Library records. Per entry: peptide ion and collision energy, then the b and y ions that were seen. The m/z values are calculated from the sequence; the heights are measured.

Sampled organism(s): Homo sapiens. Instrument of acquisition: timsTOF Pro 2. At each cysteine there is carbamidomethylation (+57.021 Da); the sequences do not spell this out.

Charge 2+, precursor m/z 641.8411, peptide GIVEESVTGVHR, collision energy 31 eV
312.18  76 <y2+>; 399.22  64 <b4+>; 468.27  43 <y4+>;
528.27  50 <b5+>; 569.32  59 <y5+>; 668.38  100 <y6+>;
755.42  43 <y7+>; 884.46  68 <y8+>; 971.50  29 <b10+>;
1013.50  33 <y9+>; 1112.57  38 <y10+>

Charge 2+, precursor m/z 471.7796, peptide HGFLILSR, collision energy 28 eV
375.24  53 <y3+>; 455.24  63 <b4+>; 488.32  55 <y4+>;
568.32  48 <b5+>; 601.40  41 <y5+>; 748.47  64 <y6+>;
805.49  100 <y7+>

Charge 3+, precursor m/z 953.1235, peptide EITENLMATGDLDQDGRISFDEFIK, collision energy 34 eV
326.17  71 <y5++>; 536.31  34 <y4+>; 577.81  60 <y9++>;
587.27  41 <b5+>; 606.32  100 <y10++>; 700.35  57 <b6+>;
831.39  19 <b7+>; 841.92  59 <y14++>; 899.44  73 <y15++>;
902.43  55 <b8+>; 927.95  72 <y16++>; 978.47  62 <y17++>;
1003.48  36 <b9+>; 1013.99  95 <y18++>; 1079.51  90 <y19++>;
1136.05  59 <y20++>; 1175.52  35 <b11+>; 1193.07  59 <y21++>;
1257.59  72 <y22++>; 1308.12  69 <y23++>

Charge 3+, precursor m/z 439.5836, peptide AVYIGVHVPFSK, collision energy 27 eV
478.27  82 <y4+>; 492.29  67 <y9++>; 577.33  100 <y5+>;
870.48  61 <y8+>; 983.57  24 <y9+>